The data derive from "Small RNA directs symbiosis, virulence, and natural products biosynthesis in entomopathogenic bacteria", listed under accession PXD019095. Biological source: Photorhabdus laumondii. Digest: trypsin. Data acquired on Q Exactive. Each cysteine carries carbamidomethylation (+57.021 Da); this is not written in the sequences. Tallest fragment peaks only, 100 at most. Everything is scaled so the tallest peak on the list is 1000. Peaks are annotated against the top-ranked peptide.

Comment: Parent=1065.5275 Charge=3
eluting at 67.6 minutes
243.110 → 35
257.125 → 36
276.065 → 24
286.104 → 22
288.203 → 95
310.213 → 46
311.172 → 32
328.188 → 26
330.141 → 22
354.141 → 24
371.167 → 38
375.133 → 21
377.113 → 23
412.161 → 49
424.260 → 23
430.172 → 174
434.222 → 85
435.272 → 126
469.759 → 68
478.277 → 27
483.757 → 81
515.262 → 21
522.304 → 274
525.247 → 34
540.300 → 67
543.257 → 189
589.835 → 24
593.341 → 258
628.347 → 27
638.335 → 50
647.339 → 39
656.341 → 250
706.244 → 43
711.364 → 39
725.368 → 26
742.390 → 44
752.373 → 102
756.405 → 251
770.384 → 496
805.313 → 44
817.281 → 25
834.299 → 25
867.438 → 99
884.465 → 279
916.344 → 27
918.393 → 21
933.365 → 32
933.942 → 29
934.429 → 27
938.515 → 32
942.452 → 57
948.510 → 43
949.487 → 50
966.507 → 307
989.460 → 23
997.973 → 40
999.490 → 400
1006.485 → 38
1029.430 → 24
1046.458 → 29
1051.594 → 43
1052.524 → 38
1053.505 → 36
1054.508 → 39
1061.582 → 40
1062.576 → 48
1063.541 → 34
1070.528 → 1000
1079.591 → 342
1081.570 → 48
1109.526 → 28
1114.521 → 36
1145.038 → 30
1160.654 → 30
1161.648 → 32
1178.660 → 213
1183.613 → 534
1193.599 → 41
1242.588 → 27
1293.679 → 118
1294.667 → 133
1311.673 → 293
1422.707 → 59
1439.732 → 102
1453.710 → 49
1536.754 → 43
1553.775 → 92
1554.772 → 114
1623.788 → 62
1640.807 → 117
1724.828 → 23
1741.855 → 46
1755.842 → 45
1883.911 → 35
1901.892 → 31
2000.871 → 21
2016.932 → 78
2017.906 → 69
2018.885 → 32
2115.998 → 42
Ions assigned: 1070.528 y9, 1183.613 y10, 770.384 b6, 999.490 y8, 1079.591 b9, 966.507 b8, 1311.673 y11, 884.465 y7, 522.304 y4, 593.341 y5, 756.405 y6, 656.341 b5, 1178.660 b10, 543.257 b4, 430.172 b3, 1294.667 b11 13C, 435.272 y3, 1293.679 b11, 1640.807 y14, 1554.772 b13, 752.373 b6-H2O, 1439.732 y12, 867.438 b7, 288.203 y2, 1553.775 y13, 434.222 b7++, 483.757 b8++, 540.300 b9++, 1623.788 b14-H2O, 1422.707 y12-NH3, 942.452 b16++, 949.487 b8-NH3, 638.335 b5-H2O, 412.161 b3-H2O, 1453.710 b12, 1062.576 b9-H2O 13C, 310.213 PVI internal, 1741.855 y15, 1755.842 b15, 742.390 a6, 1051.594 a9, 1536.754 b13-H2O, 2115.998 y18, 1061.582 b9-H2O, 997.973 b17-NH3++, 1054.508 b18-NH3++, 711.364 y12-H2O++, 371.167 NQQ internal, 1052.524 y9-H2O, 1006.485 b17++, 257.125 QQ internal, 1053.505 y9-NH3, 243.110 NQ internal, 1883.911 b16, 525.247 b4-H2O, 311.172 NPV internal, 1161.648 b10-H2O 13C, 938.515 a8, 1901.892 y16, 1160.654 b10-H2O, 933.942 b16-NH3++, 478.277 HLLN internal, 934.429 b16-NH3++ 13C, 628.347 a5, 328.188 IVD internal, 589.835 b10++, 276.065 DC internal, 424.260 LNPV internal, 377.113 DCT internal, 1724.828 y15-NH3, 330.141 SNQ internal, 515.262 a4, 375.133 VDC internal
Best candidate: EYHLLNPVIVDCTSNQQIADQYASFLR
Match probability: 99%
Modified residues: only the fixed ones
Formula: C141H216N38O45S
Monoisotopic mass: 3193.5502 Da
Share of listed intensity explained: 90%
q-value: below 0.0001
Species: Photorhabdus laumondii
Observed mass: 3193.561 Da
Residues the ladder does not order: E1-H3, L26-R27